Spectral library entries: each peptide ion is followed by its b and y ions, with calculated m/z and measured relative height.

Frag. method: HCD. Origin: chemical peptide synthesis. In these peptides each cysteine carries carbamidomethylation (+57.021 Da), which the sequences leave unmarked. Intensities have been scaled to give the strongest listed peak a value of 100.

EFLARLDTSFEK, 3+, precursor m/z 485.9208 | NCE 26
[
mass_to_charge: 147.1128, intensity: 4, label: y1
mass_to_charge: 276.1554, intensity: 2, label: y2
mass_to_charge: 277.1183, intensity: 3, label: b2
mass_to_charge: 423.2238, intensity: 4, label: y3
mass_to_charge: 498.2614, intensity: 24, label: y8++
mass_to_charge: 510.2558, intensity: 6, label: y4
mass_to_charge: 533.7800, intensity: 100, label: y9++
mass_to_charge: 590.3220, intensity: 65, label: y10++
mass_to_charge: 611.3035, intensity: 11, label: y5
mass_to_charge: 663.8563, intensity: 5, label: y11++
mass_to_charge: 726.3304, intensity: 6, label: y6
mass_to_charge: 839.4146, intensity: 2, label: y7
mass_to_charge: 1033.5312, intensity: 2, label: b9
]

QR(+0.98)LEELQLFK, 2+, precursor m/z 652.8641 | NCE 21
[
mass_to_charge: 147.1128, intensity: 44, label: y1
mass_to_charge: 286.1510, intensity: 40, label: b2
mass_to_charge: 294.1812, intensity: 58, label: y2
mass_to_charge: 399.2350, intensity: 16, label: b3
mass_to_charge: 407.2653, intensity: 46, label: y3
mass_to_charge: 449.7351, intensity: 1, label: b7++
mass_to_charge: 453.7502, intensity: 5, label: y7++
mass_to_charge: 506.2771, intensity: 3, label: b8++
mass_to_charge: 510.2922, intensity: 23, label: y8++
mass_to_charge: 528.2776, intensity: 4, label: b4
mass_to_charge: 535.3239, intensity: 54, label: y4
mass_to_charge: 588.8348, intensity: 5, label: y9++
mass_to_charge: 648.4079, intensity: 62, label: y5
mass_to_charge: 657.3203, intensity: 3, label: b5
mass_to_charge: 770.4043, intensity: 4, label: b6
mass_to_charge: 777.4505, intensity: 64, label: y6
mass_to_charge: 898.4629, intensity: 4, label: b7
mass_to_charge: 906.4931, intensity: 81, label: y7
mass_to_charge: 1011.5469, intensity: 5, label: b8
mass_to_charge: 1019.5771, intensity: 100, label: y8
mass_to_charge: 1158.6154, intensity: 4, label: b9
]

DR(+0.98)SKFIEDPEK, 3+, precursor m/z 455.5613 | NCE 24
[
mass_to_charge: 147.1128, intensity: 8, label: y1
mass_to_charge: 187.1077, intensity: 4, label: y3++
mass_to_charge: 244.6212, intensity: 4, label: y4++
mass_to_charge: 273.1194, intensity: 8, label: b2
mass_to_charge: 276.1554, intensity: 2, label: y2
mass_to_charge: 309.1425, intensity: 2, label: y5++
mass_to_charge: 318.1610, intensity: 1, label: b5++
mass_to_charge: 360.1514, intensity: 2, label: b3
mass_to_charge: 365.6845, intensity: 4, label: y6++
mass_to_charge: 373.2082, intensity: 64, label: y3
mass_to_charge: 439.2243, intensity: 3, label: b7++
mass_to_charge: 488.2351, intensity: 30, label: y4
mass_to_charge: 496.7378, intensity: 3, label: b8++
mass_to_charge: 503.2662, intensity: 6, label: y8++
mass_to_charge: 546.7822, intensity: 100, label: y9++
mass_to_charge: 617.2777, intensity: 42, label: y5
mass_to_charge: 635.3148, intensity: 10, label: b5
mass_to_charge: 730.3618, intensity: 8, label: y6
mass_to_charge: 748.3988, intensity: 2, label: b6
mass_to_charge: 877.4414, intensity: 11, label: b7
]

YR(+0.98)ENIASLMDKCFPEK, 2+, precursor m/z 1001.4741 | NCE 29
[
mass_to_charge: 147.1128, intensity: 4, label: y1
mass_to_charge: 321.1557, intensity: 33, label: b2
mass_to_charge: 373.2082, intensity: 65, label: y3
mass_to_charge: 450.1983, intensity: 7, label: b3
mass_to_charge: 520.2766, intensity: 8, label: y4
mass_to_charge: 564.2413, intensity: 5, label: b4
mass_to_charge: 677.3253, intensity: 8, label: b5
mass_to_charge: 680.3073, intensity: 9, label: y5
mass_to_charge: 776.8785, intensity: 9, label: y13++
mass_to_charge: 808.4022, intensity: 27, label: y6
mass_to_charge: 841.3998, intensity: 43, label: y14++
mass_to_charge: 919.9424, intensity: 7, label: y15++
mass_to_charge: 923.4291, intensity: 19, label: y7
mass_to_charge: 1054.4696, intensity: 40, label: y8
mass_to_charge: 1167.5537, intensity: 22, label: y9
mass_to_charge: 1254.5857, intensity: 55, label: y10
mass_to_charge: 1325.6228, intensity: 100, label: y11
mass_to_charge: 1438.7069, intensity: 9, label: y12
mass_to_charge: 1552.7498, intensity: 8, label: y13
mass_to_charge: 1629.7400, intensity: 6, label: b13
mass_to_charge: 1681.7924, intensity: 28, label: y14
]

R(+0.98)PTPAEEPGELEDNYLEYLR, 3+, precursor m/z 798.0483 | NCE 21
[
mass_to_charge: 175.1190, intensity: 31, label: y1
mass_to_charge: 288.2030, intensity: 23, label: y2
mass_to_charge: 451.2664, intensity: 49, label: y3
mass_to_charge: 468.7247, intensity: 4, label: b9++
mass_to_charge: 533.2460, intensity: 47, label: b10++
mass_to_charge: 580.3090, intensity: 55, label: y4
mass_to_charge: 589.7880, intensity: 37, label: b11++
mass_to_charge: 607.7880, intensity: 16, label: y9++
mass_to_charge: 653.3253, intensity: 17, label: b6
mass_to_charge: 654.3093, intensity: 23, label: b12++
mass_to_charge: 664.3301, intensity: 24, label: y10++
mass_to_charge: 693.3930, intensity: 90, label: y5
mass_to_charge: 711.8228, intensity: 4, label: b13++
mass_to_charge: 768.8442, intensity: 16, label: b14++
mass_to_charge: 782.3679, intensity: 100, label: b7
mass_to_charge: 805.8885, intensity: 53, label: y13++
mass_to_charge: 850.3759, intensity: 95, label: b15++
mass_to_charge: 856.4564, intensity: 35, label: y6
mass_to_charge: 906.9180, intensity: 25, label: b16++
mass_to_charge: 936.4421, intensity: 6, label: b9
mass_to_charge: 970.4993, intensity: 25, label: y7
mass_to_charge: 971.4393, intensity: 28, label: b17++
mass_to_charge: 1052.9709, intensity: 4, label: b18++
mass_to_charge: 1065.4847, intensity: 96, label: b10
mass_to_charge: 1085.5262, intensity: 61, label: y8
mass_to_charge: 1109.5129, intensity: 4, label: b19++
mass_to_charge: 1178.5688, intensity: 22, label: b11
mass_to_charge: 1214.5688, intensity: 43, label: y9
mass_to_charge: 1307.6113, intensity: 4, label: b12
mass_to_charge: 1327.6528, intensity: 12, label: y10
mass_to_charge: 1536.6813, intensity: 4, label: b14
]

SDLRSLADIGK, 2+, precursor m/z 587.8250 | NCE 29
[
mass_to_charge: 147.1128, intensity: 10, label: y1
mass_to_charge: 204.1343, intensity: 25, label: y2
mass_to_charge: 317.2183, intensity: 35, label: y3
mass_to_charge: 429.7194, intensity: 2, label: b8++
mass_to_charge: 432.2453, intensity: 3, label: y4
mass_to_charge: 472.2514, intensity: 2, label: b4
mass_to_charge: 486.7955, intensity: 100, label: y9++
mass_to_charge: 703.3985, intensity: 2, label: y7
mass_to_charge: 743.4046, intensity: 3, label: b7
mass_to_charge: 858.4316, intensity: 58, label: b8
mass_to_charge: 971.5156, intensity: 17, label: b9
mass_to_charge: 1028.5371, intensity: 13, label: b10
]

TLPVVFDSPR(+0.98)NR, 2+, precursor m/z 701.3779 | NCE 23
[
mass_to_charge: 215.1390, intensity: 4, label: b2
mass_to_charge: 312.1918, intensity: 2, label: b3
mass_to_charge: 411.2602, intensity: 3, label: b4
mass_to_charge: 510.3286, intensity: 3, label: b5
mass_to_charge: 543.2997, intensity: 3, label: y4
mass_to_charge: 594.3120, intensity: 100, label: y10++
mass_to_charge: 630.3318, intensity: 5, label: y5
mass_to_charge: 745.3588, intensity: 5, label: y6
mass_to_charge: 892.4272, intensity: 11, label: y7
mass_to_charge: 991.4955, intensity: 7, label: y8
mass_to_charge: 1090.5640, intensity: 1, label: y9
mass_to_charge: 1187.6167, intensity: 5, label: y10
]

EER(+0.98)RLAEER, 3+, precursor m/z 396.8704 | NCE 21
[
mass_to_charge: 175.1190, intensity: 6, label: y1
mass_to_charge: 217.1057, intensity: 3, label: y3++
mass_to_charge: 252.6243, intensity: 18, label: y4++
mass_to_charge: 286.6430, intensity: 2, label: b4++
mass_to_charge: 304.1616, intensity: 31, label: y2
mass_to_charge: 309.1663, intensity: 10, label: y5++
mass_to_charge: 343.1850, intensity: 2, label: b5++
mass_to_charge: 433.2041, intensity: 92, label: y3
mass_to_charge: 465.7594, intensity: 8, label: y7++
mass_to_charge: 504.2412, intensity: 100, label: y4
mass_to_charge: 530.2807, intensity: 5, label: y8++
mass_to_charge: 572.2787, intensity: 4, label: b4
mass_to_charge: 617.3253, intensity: 8, label: y5
mass_to_charge: 685.3628, intensity: 3, label: b5
]

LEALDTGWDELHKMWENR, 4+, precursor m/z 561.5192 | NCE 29
[
mass_to_charge: 175.1190, intensity: 2, label: y1
mass_to_charge: 243.1339, intensity: 52, label: b2
mass_to_charge: 289.1619, intensity: 12, label: y2
mass_to_charge: 314.1711, intensity: 19, label: b3
mass_to_charge: 418.2045, intensity: 3, label: y3
mass_to_charge: 432.2133, intensity: 4, label: y6++
mass_to_charge: 500.7427, intensity: 15, label: y7++
mass_to_charge: 534.2490, intensity: 3, label: y12+++
mass_to_charge: 542.2820, intensity: 3, label: b5
mass_to_charge: 557.2847, intensity: 10, label: y8++
mass_to_charge: 567.9316, intensity: 11, label: y13+++
mass_to_charge: 604.2838, intensity: 6, label: y4
mass_to_charge: 606.2739, intensity: 11, label: y14+++
mass_to_charge: 621.8060, intensity: 14, label: y9++
mass_to_charge: 643.9686, intensity: 10, label: y15+++
mass_to_charge: 667.6476, intensity: 11, label: y16+++
mass_to_charge: 679.3195, intensity: 63, label: y10++
mass_to_charge: 735.3243, intensity: 17, label: y5
mass_to_charge: 772.3592, intensity: 33, label: y11++
mass_to_charge: 800.8699, intensity: 74, label: y12++
mass_to_charge: 851.3937, intensity: 65, label: y13++
mass_to_charge: 863.4193, intensity: 11, label: y6
mass_to_charge: 908.9072, intensity: 100, label: y14++
mass_to_charge: 965.4492, intensity: 14, label: y15++
]